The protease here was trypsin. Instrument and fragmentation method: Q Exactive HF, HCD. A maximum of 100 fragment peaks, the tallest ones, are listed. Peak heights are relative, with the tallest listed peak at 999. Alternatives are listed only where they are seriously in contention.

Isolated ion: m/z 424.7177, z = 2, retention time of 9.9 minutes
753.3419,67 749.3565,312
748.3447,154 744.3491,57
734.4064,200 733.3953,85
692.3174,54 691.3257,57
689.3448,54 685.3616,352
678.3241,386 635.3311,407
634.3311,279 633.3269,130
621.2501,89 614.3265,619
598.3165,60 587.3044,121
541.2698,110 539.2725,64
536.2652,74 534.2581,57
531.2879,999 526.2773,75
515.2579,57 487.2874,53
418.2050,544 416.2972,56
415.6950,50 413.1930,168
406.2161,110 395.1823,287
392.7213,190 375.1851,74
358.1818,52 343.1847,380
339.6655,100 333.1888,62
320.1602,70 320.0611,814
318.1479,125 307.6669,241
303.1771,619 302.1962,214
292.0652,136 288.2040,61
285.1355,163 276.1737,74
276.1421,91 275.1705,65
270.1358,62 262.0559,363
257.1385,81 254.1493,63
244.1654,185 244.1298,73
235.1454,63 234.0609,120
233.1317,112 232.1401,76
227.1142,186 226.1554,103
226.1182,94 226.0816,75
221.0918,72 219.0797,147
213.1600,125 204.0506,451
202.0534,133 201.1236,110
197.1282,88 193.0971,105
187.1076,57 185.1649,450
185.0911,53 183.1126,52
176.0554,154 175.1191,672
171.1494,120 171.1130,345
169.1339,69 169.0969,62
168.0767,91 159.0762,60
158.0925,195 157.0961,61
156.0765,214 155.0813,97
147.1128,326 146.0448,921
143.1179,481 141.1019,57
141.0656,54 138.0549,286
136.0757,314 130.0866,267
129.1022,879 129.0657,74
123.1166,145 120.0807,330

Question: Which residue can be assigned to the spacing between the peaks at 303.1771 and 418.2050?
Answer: The interval measures 115.0279 and matches aspartate (D), residue mass 115.0269.

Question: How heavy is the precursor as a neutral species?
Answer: M = (m/z − 1.00728) × 2 = 847.421 Da.

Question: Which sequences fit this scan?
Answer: VAM[Oxidation]LDAGR
Certainty: 99%
Also possible: none in contention

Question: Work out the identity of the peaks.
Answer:
| m/z | ion |
|---|---|
| 143.1179 | a2+ |
| 158.0925 | y1-NH3+ |
| 171.1130 | b2+ |
| 175.1191 | y1+ |
| 232.1401 | y2+ |
| 254.1493 | b3-CH4SO+ |
| 303.1771 | y3+ |
| 307.6669 | y6-CH4SO++ |
| 318.1479 | b3+ |
| 339.6655 | y6++ |
| 343.1847 | y7-CH4SO++ |
| 375.1851 | y7++ |
| 392.7213 | precursor-CH4SO++ |
| 418.2050 | y4+ |
| 531.2879 | y5+ |
| 614.3265 | y6-CH4SO+ |
| 678.3241 | y6+ |
| 685.3616 | y7-CH4SO+ |
| 749.3565 | y7+ |

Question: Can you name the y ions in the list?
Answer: y1, y2, y3, y4, y5, y6 and y7.

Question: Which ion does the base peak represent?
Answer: The annotation at m/z 531.2879 is y5+, which stands for the last 5 residues (LDAGR), charge 1+.

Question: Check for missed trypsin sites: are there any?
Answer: No, none.

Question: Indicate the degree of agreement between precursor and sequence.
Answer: m/z (calc) = 424.7184; error = -1.6 ppm.